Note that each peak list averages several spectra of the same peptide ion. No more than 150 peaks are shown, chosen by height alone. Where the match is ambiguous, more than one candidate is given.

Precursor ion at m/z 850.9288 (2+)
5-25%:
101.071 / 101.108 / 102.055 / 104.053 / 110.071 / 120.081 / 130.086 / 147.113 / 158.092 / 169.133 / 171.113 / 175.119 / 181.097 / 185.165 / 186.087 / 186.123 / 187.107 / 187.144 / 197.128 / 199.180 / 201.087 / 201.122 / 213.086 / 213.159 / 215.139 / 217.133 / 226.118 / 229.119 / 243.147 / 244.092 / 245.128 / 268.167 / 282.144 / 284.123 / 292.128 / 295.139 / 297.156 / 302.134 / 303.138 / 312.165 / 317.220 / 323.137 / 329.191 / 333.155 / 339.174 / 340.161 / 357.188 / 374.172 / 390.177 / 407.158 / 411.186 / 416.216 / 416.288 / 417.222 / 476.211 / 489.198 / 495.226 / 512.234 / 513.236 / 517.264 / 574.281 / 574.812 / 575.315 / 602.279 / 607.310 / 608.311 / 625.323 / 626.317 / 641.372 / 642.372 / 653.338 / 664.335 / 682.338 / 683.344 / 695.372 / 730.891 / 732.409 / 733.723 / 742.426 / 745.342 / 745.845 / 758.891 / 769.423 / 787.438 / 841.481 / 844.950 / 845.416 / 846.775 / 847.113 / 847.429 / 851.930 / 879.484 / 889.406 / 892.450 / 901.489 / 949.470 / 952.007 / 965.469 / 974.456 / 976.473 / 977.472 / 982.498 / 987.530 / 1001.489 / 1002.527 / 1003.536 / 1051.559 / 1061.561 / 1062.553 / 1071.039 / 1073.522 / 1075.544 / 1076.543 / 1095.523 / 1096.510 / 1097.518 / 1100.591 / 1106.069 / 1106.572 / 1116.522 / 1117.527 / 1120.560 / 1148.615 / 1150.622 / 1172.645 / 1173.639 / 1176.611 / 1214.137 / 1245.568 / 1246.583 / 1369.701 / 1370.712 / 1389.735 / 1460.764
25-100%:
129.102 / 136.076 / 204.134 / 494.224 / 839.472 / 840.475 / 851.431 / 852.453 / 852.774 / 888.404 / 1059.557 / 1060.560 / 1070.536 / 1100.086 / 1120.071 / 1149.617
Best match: NAFGYPATHTIQAPGR
Confidence in the match: 0.90
Chemical formula: C76H113N23O22; Bonds covered: 10 of 15; Protein: Galactokinase (galK, P0A6T3); Residues: 13-28; Organism: Escherichia coli; Order taken from the database: N1-A2, A7-T8, I11-A13, P14-G15
Assignments: 101.071 (imm Q), 110.071 (imm H), 120.081 (imm F), 136.076 (imm Y), 158.092 (a2), 175.119 (y1), 186.087 (b2), 312.165 (y3-NH3), 329.191 (y3), 333.155 (b3), 390.177 (b4), 574.812 (y11^2), 641.372 (y6), 642.372 (y6 isotope), 742.426 (y7), 879.484 (y8), 1051.559 (y10), 1148.615 (y11)

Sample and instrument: Taxonomy: Escherichia coli. Fragmented using HCD.